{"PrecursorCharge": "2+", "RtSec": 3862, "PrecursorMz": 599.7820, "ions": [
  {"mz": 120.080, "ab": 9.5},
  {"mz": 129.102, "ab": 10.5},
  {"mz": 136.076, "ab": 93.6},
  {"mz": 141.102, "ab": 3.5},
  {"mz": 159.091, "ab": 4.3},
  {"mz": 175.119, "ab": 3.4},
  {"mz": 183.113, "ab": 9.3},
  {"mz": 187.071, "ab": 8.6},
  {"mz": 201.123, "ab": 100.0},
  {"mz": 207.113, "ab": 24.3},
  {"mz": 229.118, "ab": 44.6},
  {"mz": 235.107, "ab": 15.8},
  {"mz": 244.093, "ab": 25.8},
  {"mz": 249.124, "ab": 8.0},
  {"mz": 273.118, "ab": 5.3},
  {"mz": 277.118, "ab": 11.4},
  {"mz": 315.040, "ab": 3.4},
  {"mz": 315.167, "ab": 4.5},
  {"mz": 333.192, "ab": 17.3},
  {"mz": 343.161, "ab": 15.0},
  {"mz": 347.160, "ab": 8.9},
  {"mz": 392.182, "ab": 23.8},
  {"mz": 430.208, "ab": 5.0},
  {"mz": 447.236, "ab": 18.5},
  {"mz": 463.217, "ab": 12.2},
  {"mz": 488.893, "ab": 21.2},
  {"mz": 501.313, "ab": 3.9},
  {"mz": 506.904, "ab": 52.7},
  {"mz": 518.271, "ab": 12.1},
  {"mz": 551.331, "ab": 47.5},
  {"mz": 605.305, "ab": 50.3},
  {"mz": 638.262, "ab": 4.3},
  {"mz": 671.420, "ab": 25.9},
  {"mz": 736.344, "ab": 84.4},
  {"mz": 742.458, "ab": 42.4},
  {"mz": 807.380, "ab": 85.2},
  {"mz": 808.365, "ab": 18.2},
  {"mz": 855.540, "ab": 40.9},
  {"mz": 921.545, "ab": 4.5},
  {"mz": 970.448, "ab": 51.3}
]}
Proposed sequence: DLYAMSANWK
Assignment confidence: 99%
Chemical formula: C54H79N13O16S
Share of listed intensity explained: 64%
Bond coverage: 7 of 9
From protein: Beta-1,3-galactosyl-O-glycosyl-glycoprotein beta-1,6-N-acetylglucosaminyltransferase (GCNT1, Q02742)
Protein positions: 202-211
Organism: Homo sapiens
Identified fragments:
a2 201.123
imm(Y) 136.076
y7 807.380
y6 736.344
y8 970.448
y5 605.305
b2 229.118
internal-YA-CO 207.113
b3 392.182
y3 447.236
y2 333.192
internal-YA 235.107
b4 463.217
y4 518.271
y1-H2O 129.102
internal-SAN 273.118
y3-NH3 430.208
imm(W) 159.091

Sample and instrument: The sample analysed here came from Homo sapiens. The sample was digested using trypsin. Method used for fragmentation: HCD.